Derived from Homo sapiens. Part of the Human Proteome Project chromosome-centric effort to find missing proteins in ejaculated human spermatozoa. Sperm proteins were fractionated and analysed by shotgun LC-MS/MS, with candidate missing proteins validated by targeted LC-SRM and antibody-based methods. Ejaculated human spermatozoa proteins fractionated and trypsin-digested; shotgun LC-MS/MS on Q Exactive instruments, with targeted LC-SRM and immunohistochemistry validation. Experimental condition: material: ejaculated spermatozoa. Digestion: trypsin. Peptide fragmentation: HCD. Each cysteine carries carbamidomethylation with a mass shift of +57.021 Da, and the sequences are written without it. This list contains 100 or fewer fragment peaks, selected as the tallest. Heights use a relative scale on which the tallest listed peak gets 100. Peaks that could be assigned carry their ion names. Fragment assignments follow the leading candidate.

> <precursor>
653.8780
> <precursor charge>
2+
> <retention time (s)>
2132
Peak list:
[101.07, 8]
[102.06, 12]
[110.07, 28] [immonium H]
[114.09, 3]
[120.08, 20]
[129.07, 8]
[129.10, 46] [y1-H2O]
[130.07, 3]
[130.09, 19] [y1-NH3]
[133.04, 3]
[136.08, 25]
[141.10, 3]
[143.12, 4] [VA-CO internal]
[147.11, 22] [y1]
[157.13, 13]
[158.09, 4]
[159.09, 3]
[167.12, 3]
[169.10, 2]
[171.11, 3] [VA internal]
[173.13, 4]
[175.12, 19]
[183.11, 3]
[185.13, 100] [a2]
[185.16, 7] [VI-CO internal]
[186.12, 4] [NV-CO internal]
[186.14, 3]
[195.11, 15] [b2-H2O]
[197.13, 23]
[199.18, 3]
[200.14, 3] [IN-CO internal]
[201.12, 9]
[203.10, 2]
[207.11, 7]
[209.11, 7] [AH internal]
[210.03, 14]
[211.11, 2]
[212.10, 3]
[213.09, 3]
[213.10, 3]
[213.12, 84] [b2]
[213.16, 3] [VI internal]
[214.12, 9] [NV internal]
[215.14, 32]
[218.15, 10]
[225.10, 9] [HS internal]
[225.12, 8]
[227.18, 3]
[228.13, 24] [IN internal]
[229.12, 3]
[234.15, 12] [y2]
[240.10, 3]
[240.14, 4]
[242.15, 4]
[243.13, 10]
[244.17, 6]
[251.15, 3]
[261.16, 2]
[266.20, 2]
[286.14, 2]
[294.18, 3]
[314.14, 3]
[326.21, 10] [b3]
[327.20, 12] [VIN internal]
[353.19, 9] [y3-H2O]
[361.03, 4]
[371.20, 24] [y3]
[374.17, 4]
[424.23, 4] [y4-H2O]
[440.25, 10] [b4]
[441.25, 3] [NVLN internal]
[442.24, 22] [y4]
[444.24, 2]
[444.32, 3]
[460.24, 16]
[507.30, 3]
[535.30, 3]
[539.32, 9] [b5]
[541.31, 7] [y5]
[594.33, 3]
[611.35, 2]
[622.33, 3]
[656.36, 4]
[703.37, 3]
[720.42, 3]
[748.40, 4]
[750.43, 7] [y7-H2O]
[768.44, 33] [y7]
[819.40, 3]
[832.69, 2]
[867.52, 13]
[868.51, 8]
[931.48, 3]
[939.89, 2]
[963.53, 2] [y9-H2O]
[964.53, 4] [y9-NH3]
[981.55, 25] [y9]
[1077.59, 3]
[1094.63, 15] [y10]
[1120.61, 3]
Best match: [Acetyl]-AVINVLNVAHSK
Confidence: almost certain
Runners-up: n/a
Molecular formula: C58H99N17O17
Precursor error: +0.7 ppm
Matched intensity: 60%
Backbone bonds with an ion: 9 of 11
Protein match: Dynein axonemal heavy chain 8 (DNAH8, Q96JB1)
Protein positions: 200-211
Observed mass: 1305.741 Da